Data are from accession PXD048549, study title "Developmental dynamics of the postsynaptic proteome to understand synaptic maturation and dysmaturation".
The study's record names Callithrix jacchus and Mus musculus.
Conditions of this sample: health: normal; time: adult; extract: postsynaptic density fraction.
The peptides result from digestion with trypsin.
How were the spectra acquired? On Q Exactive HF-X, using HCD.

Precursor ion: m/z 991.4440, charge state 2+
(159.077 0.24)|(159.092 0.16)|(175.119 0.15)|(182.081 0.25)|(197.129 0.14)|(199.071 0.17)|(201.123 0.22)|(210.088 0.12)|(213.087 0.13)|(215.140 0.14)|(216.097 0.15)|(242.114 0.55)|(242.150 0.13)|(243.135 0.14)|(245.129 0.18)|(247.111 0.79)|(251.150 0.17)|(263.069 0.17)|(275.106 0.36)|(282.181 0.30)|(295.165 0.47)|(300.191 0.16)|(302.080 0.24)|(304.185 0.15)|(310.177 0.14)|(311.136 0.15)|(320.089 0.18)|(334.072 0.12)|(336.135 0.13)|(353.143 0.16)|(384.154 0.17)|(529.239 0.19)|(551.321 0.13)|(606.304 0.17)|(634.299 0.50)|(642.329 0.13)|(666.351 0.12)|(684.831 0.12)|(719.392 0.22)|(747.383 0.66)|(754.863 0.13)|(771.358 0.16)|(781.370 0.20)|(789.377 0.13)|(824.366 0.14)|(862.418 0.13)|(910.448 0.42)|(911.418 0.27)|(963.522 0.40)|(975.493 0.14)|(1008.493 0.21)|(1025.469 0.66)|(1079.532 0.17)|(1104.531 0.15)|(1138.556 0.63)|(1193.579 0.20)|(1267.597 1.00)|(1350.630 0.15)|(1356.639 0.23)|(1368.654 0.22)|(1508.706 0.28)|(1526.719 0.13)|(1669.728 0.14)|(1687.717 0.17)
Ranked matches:
1. YGYIHLYDLETGTC[Carboxymethyl]IY | 0.99
Molecular formula: C92H128N18O29S; Monoisotopic mass: 1980.8815 Da; Precursor mass error: -4.1 ppm; Cleavages seen: 11 of 15; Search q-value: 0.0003; Measured neutral mass: 1980.873 Da; Peptide ends: one end was not made by the enzyme
Marked peaks: 1267.60 (b10) | 747.38 (b6) | 1025.47 (b8) | 1138.56 (b9) | 634.30 (b5) | 295.17 (y2) | 910.45 (b7) | 1508.71 (b13-H2O) | 182.08 (y1) | 302.08 (int(GTC[Carboxymethyl]-H2O)) | 1368.65 (b11) | 719.39 (a6) | 529.24 (int(HLYD)) | 320.09 (int(GTC[Carboxymethyl])) | 384.15 (b3) | 606.30 (a5) | 1687.72 (b14) | 1350.63 (b11-H2O) | 1669.73 (b14-H2O) | 1526.72 (b13) | 754.86 (b13-H2O++) | 684.83 (b11++)